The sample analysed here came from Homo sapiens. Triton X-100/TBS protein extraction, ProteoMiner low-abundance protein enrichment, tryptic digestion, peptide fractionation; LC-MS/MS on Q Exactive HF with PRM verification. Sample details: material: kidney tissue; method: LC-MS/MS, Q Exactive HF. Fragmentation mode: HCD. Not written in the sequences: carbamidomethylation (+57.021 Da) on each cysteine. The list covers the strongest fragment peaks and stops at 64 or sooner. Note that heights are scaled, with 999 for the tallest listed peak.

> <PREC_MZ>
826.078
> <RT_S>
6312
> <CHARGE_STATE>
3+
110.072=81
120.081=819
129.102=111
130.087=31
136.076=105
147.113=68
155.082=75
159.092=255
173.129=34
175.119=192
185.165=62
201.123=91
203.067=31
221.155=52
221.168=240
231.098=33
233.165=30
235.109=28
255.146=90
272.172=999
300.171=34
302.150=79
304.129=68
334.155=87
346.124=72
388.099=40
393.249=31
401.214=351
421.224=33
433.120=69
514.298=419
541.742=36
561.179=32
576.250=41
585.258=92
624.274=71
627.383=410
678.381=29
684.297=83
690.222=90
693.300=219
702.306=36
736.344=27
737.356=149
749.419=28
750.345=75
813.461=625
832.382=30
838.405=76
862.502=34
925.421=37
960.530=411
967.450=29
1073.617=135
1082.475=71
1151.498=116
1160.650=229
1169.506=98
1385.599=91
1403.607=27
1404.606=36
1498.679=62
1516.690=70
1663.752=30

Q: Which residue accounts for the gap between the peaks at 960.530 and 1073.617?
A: The gap equals 113.087 and corresponds to leucine or isoleucine (L/I), which has a residue mass of 113.084.

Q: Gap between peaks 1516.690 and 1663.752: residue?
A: The residue mass of phenylalanine (F) is 147.068, which matches the gap of 147.062.

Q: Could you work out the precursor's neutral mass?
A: It is 2475.212 Da, since (m/z − 1.00728) × 3 gives that value.

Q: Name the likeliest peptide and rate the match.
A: {"VGSHQDITEDSFSLFWLLEPR": "99%"}

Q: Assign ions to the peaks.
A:
  110.072 immonium H
  120.081 immonium F
  129.102 a_2
  159.092 immonium W
  173.129 SL-CO internal
  175.119 y_1
  201.123 SL internal
  203.067 DS internal
  231.098 TE internal
  235.109 SF internal
  255.146 y_2-NH3
  272.172 y_2
  300.171 WL internal
  304.129 b_6-NH3^2
  334.155 FW internal
  346.124 TED internal
  401.214 y_3
  514.298 y_4
  541.742 b_10^2
  576.250 b_11-H2O^2
  585.258 b_11^2
  624.274 b_6
  627.383 y_5
  693.300 b_13-H2O^2
  702.306 b_13^2
  737.356 b_7
  813.461 y_6
  832.382 b_15^2
  838.405 b_8
  925.421 b_16^2
  960.530 y_7
  967.450 b_9
  1073.617 y_8
  1082.475 b_10
  1151.498 b_11-H2O
  1160.650 y_9
  1169.506 b_11
  1385.599 b_13-H2O
  1403.607 b_13
  1404.606 b_13 13C
  1498.679 b_14-H2O
  1516.690 b_14
  1663.752 b_15

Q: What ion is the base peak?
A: The peak at m/z 272.172 is the ion y_2, which here means the last 2 residues (PR), charge 1+.

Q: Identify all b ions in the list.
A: b6, b7, b8, b9, b10, b11, b13, b14, b15 and b16.

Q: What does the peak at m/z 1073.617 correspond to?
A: The signal at m/z 1073.617 is annotated y_8: the last 8 residues (LFWLLEPR), charge 1+.

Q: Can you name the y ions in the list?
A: y1, y2, y3, y4, y5, y6, y7, y8 and y9.